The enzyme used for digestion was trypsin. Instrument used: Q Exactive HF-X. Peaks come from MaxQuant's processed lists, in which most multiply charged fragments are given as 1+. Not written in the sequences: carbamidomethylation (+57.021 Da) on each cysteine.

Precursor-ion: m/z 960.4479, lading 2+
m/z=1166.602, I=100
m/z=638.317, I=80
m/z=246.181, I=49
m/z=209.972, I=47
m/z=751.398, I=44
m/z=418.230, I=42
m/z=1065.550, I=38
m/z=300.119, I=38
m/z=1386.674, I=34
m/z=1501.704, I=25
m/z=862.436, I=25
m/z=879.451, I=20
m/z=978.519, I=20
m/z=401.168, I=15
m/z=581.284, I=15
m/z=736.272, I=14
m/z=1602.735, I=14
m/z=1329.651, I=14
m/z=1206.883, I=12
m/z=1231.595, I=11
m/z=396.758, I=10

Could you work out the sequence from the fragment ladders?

The precursor sits at m/z 960.4479 with charge 2+, so the neutral mass is 1918.881 Da.

From the C-terminus, the y series, with water plus one proton (19.018) as its origin:
y2 246.181: +227.163 = possibly K + V (order not shown)
y4 418.230: +172.049 = possibly D + G (order not shown)
y5 581.284: +163.054 = Y
y6 638.317: +57.033 = G
y7 751.398: +113.081 = L/I
y8 879.451: +128.053 = Q
y9 978.519: +99.068 = V
y10 1065.550: +87.031 = S
y11 1166.602: +101.052 = T
y12 1329.651: +163.049 = Y
y13 1386.674: +57.023 = G
y14 1501.704: +115.030 = D
y15 1602.735: +101.031 = T
From the last y ion to the intact peptide (MH+): 317.15 = a gap (residues unknown)

These singly charged ions give only part of the sequence: (317.15 Da)TDGYTSVQLGY(172.049 Da)(227.163 Da). I and L are not distinguished.

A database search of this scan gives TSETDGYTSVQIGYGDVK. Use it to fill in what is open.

The gap of 317.15 is TSE, calculated 317.122.
The gap of 172.049 is GD, calculated 172.048.
The gap of 227.163 is VK, calculated 227.163.
Calculated mass 1918.880 Da; observed 1918.881 Da.

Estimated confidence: 99%
Peak annotations: 246.181: y2; 418.230: y4; 581.284: y5; 638.317: y6; 751.398: y7; 879.451: y8; 978.519: y9; 1065.550: y10; 1166.602: y11; 1329.651: y12; 1386.674: y13; 1501.704: y14; 1602.735: y15; 862.436: y8-NH3; 300.119: b3-H2O; 401.168: b4-H2O; 736.272: b7-H2O